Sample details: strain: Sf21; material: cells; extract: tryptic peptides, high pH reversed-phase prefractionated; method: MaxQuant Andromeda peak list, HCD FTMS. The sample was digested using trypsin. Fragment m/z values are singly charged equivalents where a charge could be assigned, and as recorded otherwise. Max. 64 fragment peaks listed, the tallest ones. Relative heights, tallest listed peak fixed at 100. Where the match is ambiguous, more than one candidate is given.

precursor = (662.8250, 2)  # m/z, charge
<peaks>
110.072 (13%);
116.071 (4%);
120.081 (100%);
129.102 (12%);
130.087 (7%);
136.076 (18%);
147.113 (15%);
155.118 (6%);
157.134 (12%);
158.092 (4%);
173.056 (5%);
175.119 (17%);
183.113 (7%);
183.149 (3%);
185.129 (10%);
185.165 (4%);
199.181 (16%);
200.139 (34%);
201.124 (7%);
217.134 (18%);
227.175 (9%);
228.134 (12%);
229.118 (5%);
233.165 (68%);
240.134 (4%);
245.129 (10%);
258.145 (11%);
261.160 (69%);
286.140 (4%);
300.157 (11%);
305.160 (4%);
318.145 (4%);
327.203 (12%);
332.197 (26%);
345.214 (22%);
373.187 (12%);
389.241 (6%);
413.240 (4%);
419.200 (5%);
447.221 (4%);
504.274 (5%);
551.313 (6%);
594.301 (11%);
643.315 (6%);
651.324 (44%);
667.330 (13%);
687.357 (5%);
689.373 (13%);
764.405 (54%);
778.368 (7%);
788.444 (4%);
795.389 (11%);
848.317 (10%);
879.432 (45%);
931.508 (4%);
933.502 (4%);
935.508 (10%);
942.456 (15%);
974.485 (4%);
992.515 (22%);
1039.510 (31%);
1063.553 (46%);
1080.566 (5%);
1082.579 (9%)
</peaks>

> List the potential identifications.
{"DGLPFQYDLEK": "almost certain"}

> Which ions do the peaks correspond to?
147.113 y1
389.241 y3
667.330 y5
795.389 y6
942.456 y7
1039.510 y8
173.056 b2
286.140 b3
129.102 y1-H2O
130.087 y1-NH3
778.368 y6-NH3
258.145 a3
373.187 int(PFQ)
120.081 imm(F)
136.076 imm(Y)

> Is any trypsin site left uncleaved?
None were missed.

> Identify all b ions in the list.
b2 and b3.